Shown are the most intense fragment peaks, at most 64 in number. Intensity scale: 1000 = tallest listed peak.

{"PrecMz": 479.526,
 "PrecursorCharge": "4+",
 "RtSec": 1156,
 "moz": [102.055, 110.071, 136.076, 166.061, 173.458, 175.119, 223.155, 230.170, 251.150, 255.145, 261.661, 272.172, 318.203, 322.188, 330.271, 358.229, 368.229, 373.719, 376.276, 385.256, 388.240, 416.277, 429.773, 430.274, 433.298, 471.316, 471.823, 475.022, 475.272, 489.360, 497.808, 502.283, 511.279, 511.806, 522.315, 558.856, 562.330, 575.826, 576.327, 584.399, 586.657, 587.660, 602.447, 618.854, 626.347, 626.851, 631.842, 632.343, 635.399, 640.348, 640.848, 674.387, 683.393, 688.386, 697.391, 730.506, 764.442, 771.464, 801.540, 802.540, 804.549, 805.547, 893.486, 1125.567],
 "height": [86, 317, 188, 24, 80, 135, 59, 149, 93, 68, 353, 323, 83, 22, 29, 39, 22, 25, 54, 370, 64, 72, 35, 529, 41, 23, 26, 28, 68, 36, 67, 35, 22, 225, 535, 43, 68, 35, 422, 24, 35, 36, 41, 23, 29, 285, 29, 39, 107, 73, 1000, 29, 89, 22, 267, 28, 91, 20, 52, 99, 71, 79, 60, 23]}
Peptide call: (tmt)-SANK(tmt)YEEIHLPR
Confidence: 99%
PTMs: a TMT 6/10/11-plex tag on the N-terminus and a TMT 6/10/11-plex tag on K4 | Calculated monoisotopic mass: 1914.0729 Da | Protein's organism: Homo sapiens | Order taken from the database: S1-A2
Annotated peaks: imm(E) = 102.055, imm(H) = 110.071, imm(Y) = 136.076, y1 = 175.119, int(IH-CO) = 223.155, whole tag = 230.170, int(IH) = 251.150, y2-NH3 = 255.145, y4++ = 261.661, y2 = 272.172, y5++ = 318.203, y3-NH3 = 368.229, y6-H2O++ = 373.719, y3 = 385.256, b2 = 388.240, b4++ = 430.274, prec-H2O++++ = 475.022, prec-NH3++++ = 475.272, b3 = 502.283, b5++ = 511.806, y4 = 522.315, b6++ = 576.327, b7-H2O++ = 631.842, b7-H2O++ isotope = 632.343, y5 = 635.399, b7++ = 640.848, b8-H2O++ = 688.386, b8++ = 697.391, y6 = 764.442, y7 = 893.486

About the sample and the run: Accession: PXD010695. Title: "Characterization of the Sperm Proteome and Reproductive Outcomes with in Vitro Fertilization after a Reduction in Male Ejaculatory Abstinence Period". Organism(s): Homo sapiens. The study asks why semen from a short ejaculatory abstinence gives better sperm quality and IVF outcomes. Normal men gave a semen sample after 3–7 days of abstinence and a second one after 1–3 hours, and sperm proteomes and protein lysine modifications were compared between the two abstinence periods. Sample details: material: sperm from semen; clinical group: normal. The peptides come from proteins digested with trypsin. Mass spectrometer: Orbitrap Fusion. Fragmentation method: HCD.